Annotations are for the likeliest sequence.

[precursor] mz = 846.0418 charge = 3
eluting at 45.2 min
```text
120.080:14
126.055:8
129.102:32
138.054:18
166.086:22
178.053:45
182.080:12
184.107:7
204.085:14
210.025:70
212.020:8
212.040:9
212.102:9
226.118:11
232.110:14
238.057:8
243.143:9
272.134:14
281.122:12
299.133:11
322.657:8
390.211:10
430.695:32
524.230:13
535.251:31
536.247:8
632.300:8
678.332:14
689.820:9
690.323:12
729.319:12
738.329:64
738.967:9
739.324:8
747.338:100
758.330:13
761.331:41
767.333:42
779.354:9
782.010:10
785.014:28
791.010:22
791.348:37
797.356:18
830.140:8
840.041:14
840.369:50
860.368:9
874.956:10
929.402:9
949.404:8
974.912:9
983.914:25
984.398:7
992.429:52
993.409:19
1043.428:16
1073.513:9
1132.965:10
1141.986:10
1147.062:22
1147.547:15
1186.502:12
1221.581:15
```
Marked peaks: b13++ 747.34, b13-H2O++ 738.33, b19-H2O++ 992.43, precursor-NH3+++ 840.37, b14-NH3++ 767.33, b7++ 430.70, y5 535.25, y1 166.09, y11 1043.43, Imm-F 120.08, precursor-H2O+++ 840.04, b2 272.13, b12++ iso1 690.32, internal SPN-H2O 281.12, internal SPN 299.13, b22-NH3++ 1141.99, b17++ 929.40, internal PN 212.10, b7 860.37, b12++ 689.82, b18-NH3++ 949.40, b5++ 322.66, internal PN-CO 184.11
Candidate peptides:
  RDRSETDRAGYAN[Deamidated]GSGYGSPNSAF (speculative, 35%)
Precursor neutral mass: 2535.104 Da

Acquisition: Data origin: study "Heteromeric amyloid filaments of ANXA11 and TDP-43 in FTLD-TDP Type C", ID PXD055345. The origin of the sample is Homo sapiens. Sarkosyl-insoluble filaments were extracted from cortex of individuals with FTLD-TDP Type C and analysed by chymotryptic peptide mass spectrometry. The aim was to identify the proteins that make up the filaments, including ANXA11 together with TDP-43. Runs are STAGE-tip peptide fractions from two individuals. Cleaved with chymotrypsin. Data were collected with HCD fragmentation on Q Exactive Plus.